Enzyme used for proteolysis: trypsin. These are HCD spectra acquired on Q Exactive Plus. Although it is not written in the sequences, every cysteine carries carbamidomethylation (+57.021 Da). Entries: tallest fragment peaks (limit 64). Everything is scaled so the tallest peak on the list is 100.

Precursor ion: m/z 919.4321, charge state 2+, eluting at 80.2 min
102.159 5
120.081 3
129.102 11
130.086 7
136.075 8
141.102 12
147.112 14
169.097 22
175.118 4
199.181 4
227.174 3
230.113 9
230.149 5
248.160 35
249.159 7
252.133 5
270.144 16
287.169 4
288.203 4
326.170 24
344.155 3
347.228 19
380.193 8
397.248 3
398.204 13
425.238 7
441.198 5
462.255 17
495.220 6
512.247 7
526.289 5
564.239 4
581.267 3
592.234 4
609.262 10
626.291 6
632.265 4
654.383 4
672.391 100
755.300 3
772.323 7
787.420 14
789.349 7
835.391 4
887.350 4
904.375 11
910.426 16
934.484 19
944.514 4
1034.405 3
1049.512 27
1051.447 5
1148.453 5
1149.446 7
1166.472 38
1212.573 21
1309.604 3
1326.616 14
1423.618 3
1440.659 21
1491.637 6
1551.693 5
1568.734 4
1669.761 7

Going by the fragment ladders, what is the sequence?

Neutral mass 1836.850 Da (precursor m/z 919.4321, 2+).

The y ladder begins at 19.018 (water plus a proton) and is read from the C-terminus:
y1 147.112: +128.094 = K
y2 248.160: +101.048 = T
y3 347.228: +99.068 = V
y4 462.255: +115.027 = D
y6 672.391: +210.136 = a gap (could be L/I + P, in either order)
y7 787.420: +115.029 = D
y8 934.484: +147.064 = F
y9 1049.512: +115.028 = D
y10 1212.573: +163.061 = Y
y11 1326.616: +114.043 = N
y12 1440.659: +114.043 = N
y14 1669.761: +229.102 = a gap (could be Q + T, in either order)
Subtracting the last y ion from MH+: 168.10 = a gap (could be A + P, in either order)

For the b series, read from the N-terminus and start from a proton (1.007):
b2 169.097: +168.090 = a gap (could be A + P, in either order)
b3 270.144: +101.047 = T
b4 398.204: +128.060 = Q
b5 512.247: +114.043 = N
b6 626.291: +114.044 = N
b7 789.349: +163.058 = Y
b8 904.375: +115.026 = D
b9 1051.447: +147.072 = F
b10 1166.472: +115.025 = D
b 1491.637: +325.165 = an unread stretch
From the final b ion to the full peptide (MH+, water subtracted): 328.21 = an unread stretch

Partial sequence: (168.090 Da)TQNNYDFD(210.136 Da)DVTK.

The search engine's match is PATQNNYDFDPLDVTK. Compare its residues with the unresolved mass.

PA accounts for the 168.090 gap (calc. 168.090).
PL accounts for the 210.136 gap (calc. 210.137).
The peptide's calculated mass is 1836.853 Da.

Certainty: confident
Ion assignments: 120.08 = imm(F), 129.10 = y1-H2O, 130.09 = y1-NH3, 136.08 = imm(Y), 141.10 = a2, 147.11 = y1, 169.10 = b2, 230.11 = internal TQ, 230.15 = y2-H2O, 248.16 = y2, 252.13 = b3-H2O, 270.14 = b3, 326.17 = internal DPL, 344.16 = internal TQN, 347.23 = y3, 380.19 = b4-H2O, 398.20 = b4, 425.24 = internal PLDV, 441.20 = internal DPLD, 462.26 = y4, 495.22 = b5-NH3, 512.25 = b5, 526.29 = internal PLDVT, 609.26 = b6-NH3, 626.29 = b6, 654.38 = y6-H2O, 672.39 = y6, 772.32 = b7-NH3, 787.42 = y7, 789.35 = b7, 835.39 = y14++, 887.35 = b8-NH3, 904.38 = b8, 910.43 = p-H2O++, 934.48 = y8, 1049.51 = y9, 1051.45 = b9, 1148.45 = b10-H2O, 1149.45 = b10-NH3, 1166.47 = b10, 1212.57 = y10, 1326.62 = y11, 1440.66 = y12, 1491.64 = b13, 1551.69 = y13-NH3, 1669.76 = y14